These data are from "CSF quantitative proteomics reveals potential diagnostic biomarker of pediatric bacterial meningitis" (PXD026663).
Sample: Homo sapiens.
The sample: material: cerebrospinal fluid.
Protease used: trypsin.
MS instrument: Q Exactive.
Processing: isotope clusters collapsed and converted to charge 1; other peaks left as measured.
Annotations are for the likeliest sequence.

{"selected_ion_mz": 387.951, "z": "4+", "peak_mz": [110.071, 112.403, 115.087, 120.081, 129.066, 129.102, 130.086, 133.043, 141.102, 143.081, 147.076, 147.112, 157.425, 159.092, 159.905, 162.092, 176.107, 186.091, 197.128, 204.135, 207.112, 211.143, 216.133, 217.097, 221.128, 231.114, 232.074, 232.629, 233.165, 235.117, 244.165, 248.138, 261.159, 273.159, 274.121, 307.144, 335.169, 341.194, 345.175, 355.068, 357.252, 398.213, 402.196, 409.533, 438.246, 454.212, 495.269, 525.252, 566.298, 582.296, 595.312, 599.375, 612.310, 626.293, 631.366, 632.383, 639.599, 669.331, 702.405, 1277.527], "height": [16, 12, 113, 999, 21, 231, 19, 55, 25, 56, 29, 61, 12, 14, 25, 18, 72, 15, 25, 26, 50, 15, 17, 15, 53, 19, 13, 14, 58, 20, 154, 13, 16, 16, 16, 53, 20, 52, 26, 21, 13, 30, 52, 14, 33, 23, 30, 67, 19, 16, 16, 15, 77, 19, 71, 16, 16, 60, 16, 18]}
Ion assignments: 147.112: y1 +K; 204.135: y2 +G; 398.213: y3 +H[Carbamidomethyl]; 495.269: y4 +P; 248.138: y4++; 582.296: y5 +S; 669.331: y6 +S; 335.169: y6++; 216.133: b2 +SK; 345.175: b3 +E; 129.102: y1-H2O; 130.086: y1-NH3; 233.165: internal LF-CO; 261.159: internal LF; 110.071: Imm-H; 120.081: Imm-F
Call: SKEFQLFSSPH[Carbamidomethyl]GK
Confidence in the match: favoured
Precursor neutral mass: 1547.775 Da